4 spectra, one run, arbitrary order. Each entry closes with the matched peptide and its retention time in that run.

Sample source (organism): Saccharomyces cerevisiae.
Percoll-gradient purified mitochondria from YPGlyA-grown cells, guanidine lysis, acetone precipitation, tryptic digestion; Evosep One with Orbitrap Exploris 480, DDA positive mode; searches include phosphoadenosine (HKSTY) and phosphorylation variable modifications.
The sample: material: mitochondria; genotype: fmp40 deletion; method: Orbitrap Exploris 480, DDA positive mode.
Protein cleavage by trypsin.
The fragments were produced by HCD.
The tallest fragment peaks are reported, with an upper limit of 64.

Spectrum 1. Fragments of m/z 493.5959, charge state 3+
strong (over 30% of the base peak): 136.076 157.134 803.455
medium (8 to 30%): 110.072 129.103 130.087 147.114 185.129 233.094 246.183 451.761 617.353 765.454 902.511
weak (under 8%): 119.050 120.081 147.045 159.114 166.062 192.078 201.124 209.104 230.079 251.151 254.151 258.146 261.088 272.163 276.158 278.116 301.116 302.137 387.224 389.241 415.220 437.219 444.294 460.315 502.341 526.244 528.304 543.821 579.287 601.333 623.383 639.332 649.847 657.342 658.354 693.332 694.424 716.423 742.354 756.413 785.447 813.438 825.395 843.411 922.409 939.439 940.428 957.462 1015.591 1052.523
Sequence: YNN[+0.9840]AIHAAYTIVK
Confidence: 99%
Other possibilities: none
Peak labels: 147.11: y1+; 246.18: y2+; 460.32: y4+; 623.38: y5+; 694.42: y6+; 765.45: y7+; 902.51: y8+; 451.76: y8++; 1015.59: y9+; 543.82: y10++; 601.33: y11++; 658.35: y12++; 278.12: b2+; 129.10: y1-H2O+; 130.09: y1-NH3+; 649.85: y12-NH3++; 261.09: b2-NH3+; 157.13: int. AI-CO; 185.13: int. AI; 209.10: int. HA; 230.08: int. NN[+0.9840]; 251.15: int. IH; 301.12: int. NN[+0.9840]A; 437.22: int. N[+0.9840]AIH; 110.07: immonium H; 136.08: immonium Y
RT: 49.4 min

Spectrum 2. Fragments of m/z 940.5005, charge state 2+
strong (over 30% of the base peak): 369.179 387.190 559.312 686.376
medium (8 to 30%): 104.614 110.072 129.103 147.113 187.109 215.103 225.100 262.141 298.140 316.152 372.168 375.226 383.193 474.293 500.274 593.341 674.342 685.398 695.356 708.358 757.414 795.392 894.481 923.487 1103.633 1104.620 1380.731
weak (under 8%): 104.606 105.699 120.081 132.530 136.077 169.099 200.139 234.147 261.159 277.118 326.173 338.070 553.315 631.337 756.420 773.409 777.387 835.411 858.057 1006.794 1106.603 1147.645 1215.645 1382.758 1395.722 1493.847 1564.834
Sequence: DVTAIFEPLHAPN[+0.9840]VIDK
Confidence: 98%
Other possibilities: none
Peak labels: 147.11: y1+; 262.14: y2+; 375.23: y3+; 474.29: y4+; 686.38: y6+; 757.41: y7+; 894.48: y8+; 1104.62: y10+; 1380.73: y12+; 1564.83: y14+; 215.10: b2+; 316.15: b3+; 387.19: b4+; 500.27: b5+; 129.10: y1-H2O+; 1215.65: y11-H2O+; 298.14: b3-H2O+; 369.18: b4-H2O+; 187.11: a2+; 169.10: int. AP; 277.12: int. FE; 383.19: int. APN[+0.9840]V; 110.07: immonium H; 120.08: immonium F
RT: 66.9 min

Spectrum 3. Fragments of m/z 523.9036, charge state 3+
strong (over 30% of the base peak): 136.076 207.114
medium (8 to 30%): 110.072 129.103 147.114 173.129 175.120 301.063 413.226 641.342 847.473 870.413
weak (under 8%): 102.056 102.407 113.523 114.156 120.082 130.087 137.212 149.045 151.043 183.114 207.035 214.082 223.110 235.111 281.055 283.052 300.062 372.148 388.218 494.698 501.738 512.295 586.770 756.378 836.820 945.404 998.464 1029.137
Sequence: AYYSSGANDEVTHR
Confidence: 99%
Other possibilities: none
Peak labels: 175.12: y1+; 413.23: y3+; 207.11: y3++; 512.30: y4+; 641.34: y5+; 756.38: y6+; 870.41: y7+; 998.46: y9+; 586.77: y11++; 235.11: b2+; 102.06: immonium E; 110.07: immonium H; 136.08: immonium Y
RT: 12.0 min

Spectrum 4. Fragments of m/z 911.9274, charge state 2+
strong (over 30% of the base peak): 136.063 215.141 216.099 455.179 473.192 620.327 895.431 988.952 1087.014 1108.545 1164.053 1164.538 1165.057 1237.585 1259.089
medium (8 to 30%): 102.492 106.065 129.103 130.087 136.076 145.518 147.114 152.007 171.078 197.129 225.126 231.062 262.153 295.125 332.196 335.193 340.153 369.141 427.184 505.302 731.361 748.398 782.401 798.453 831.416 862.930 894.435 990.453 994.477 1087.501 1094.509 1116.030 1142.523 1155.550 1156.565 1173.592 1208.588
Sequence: EIDDLENVM[+15.9949]QN[+0.9840]GLSTK
Confidence: 99%
Other possibilities: none
Peak labels: 147.11: y1+; 335.19: y3+; 505.30: y5+; 620.33: y6+; 748.40: y7+; 895.43: y8+; 994.48: y9+; 1108.55: y10+; 1237.59: y11+; 473.19: b4+; 129.10: y1-H2O+; 130.09: y1-NH3+; 731.36: y7-NH3+; 1173.59: y11-CH4SO+; 225.13: b2-H2O+; 340.15: b3-H2O+; 455.18: b4-H2O+; 215.14: a2+
RT: 39.1 min